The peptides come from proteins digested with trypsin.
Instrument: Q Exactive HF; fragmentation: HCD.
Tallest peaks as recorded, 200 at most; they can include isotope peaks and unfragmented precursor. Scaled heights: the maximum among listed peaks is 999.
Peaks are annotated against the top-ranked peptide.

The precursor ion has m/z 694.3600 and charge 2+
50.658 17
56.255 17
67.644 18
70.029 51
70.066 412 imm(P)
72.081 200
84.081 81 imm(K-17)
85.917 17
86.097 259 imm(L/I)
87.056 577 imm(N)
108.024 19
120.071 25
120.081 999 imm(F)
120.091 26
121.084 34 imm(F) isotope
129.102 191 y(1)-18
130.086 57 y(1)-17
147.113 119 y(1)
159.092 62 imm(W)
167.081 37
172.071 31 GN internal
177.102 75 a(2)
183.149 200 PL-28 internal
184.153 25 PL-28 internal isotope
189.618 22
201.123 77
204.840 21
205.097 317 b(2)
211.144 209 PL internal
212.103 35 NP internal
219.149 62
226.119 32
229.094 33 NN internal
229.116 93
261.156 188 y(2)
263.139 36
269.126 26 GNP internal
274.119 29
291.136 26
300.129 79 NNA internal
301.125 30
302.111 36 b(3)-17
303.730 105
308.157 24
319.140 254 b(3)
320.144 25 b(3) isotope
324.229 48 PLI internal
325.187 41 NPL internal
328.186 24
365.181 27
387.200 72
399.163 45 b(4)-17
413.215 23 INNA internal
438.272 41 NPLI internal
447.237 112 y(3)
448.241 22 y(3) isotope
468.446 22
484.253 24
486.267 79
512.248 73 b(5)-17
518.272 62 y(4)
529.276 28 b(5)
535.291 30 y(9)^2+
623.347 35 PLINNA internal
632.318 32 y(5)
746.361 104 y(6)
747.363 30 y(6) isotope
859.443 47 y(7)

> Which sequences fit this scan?
FGNPLINNAWNK
How sure: very high, 99%

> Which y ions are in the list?
y1, y2, y3, y4, y5, y6, y7 and y9.

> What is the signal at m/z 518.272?
Ion: y(4). m/z: 518.272. Corresponds to the last 4 residues (AWNK), charge 1+.

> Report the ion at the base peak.
m/z: 120.081 | Ion: imm(F) | Description: the immonium ion of phenylalanine